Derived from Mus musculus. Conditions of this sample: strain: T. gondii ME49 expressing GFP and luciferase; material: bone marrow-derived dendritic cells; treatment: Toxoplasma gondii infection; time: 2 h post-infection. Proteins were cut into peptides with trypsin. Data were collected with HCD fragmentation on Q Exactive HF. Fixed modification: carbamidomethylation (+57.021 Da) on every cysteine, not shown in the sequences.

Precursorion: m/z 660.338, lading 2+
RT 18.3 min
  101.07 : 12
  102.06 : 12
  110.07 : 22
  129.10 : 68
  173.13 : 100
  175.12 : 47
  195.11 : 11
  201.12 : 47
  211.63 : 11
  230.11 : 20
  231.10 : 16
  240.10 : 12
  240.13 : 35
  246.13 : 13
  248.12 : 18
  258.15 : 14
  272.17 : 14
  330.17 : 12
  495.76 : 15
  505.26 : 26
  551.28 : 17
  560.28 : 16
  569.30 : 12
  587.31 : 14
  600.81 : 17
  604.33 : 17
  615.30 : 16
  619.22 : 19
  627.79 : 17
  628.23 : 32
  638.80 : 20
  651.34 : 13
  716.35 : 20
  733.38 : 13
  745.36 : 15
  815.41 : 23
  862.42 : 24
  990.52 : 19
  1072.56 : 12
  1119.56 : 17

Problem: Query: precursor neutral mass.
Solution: From (m/z − 1.00728) × 2 we get 1318.661 Da.

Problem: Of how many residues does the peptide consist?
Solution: 11 residues in total.

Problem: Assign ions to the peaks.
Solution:
y2	248.12
y4	505.26
y5	604.33
y6	733.38
y7	862.42
y8	990.52
y8(2+)	495.76
y9	1119.56
y9(2+)	560.28
b2	201.12
b3	330.17
b5	587.31
b6	716.35
b7	815.41
b9	1072.56
b10(2+)	600.81
y1-H2O	102.06
y2-H2O	230.11
y2-NH3	231.10
y9-H2O(2+)	551.28
b5-H2O	569.30
a2	173.13
p-H2O(2+)	651.34
internal EK-H2O	240.13
internal EK	258.15
immonium Q	101.07

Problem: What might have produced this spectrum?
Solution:
- SIEKEEVKEQT (99%)

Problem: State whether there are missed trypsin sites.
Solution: The number of missed sites is 2: after K4 and K8.